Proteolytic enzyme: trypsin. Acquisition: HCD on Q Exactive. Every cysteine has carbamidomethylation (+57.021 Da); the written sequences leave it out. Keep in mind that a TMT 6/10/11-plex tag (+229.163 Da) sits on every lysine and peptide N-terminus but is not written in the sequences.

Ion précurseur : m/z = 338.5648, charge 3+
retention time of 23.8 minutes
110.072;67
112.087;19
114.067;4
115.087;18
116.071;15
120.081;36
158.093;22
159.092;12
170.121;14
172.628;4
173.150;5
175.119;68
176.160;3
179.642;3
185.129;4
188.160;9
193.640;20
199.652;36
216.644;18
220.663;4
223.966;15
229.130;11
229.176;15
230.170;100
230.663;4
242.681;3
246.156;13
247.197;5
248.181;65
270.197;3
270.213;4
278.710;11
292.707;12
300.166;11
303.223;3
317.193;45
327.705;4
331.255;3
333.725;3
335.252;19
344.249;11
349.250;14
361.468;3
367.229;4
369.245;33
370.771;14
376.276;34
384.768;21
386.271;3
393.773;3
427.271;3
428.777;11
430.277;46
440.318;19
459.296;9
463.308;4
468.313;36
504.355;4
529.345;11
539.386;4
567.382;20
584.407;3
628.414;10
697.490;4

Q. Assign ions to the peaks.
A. 175.12 = y1; 246.16 = y2; 317.19 = y3; 430.28 = y4; 529.35 = y5; 628.41 = y6; 386.27 = b1; 193.64 = b1^2+; 584.41 = b3; 292.71 = b3^2+; 697.49 = b4; 349.25 = b4^2+; 384.77 = b5^2+; 158.09 = y1-NH3; 229.13 = y2-NH3; 300.17 = y3-NH3; 468.31 = b2-NH3; 567.38 = b3-NH3; 112.09 = imm. R-NH3; 230.17 = whole tag

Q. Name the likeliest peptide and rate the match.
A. RVVLAAR
Certainty: confident
Also possible: -

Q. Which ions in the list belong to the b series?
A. b1, b3, b4 and b5.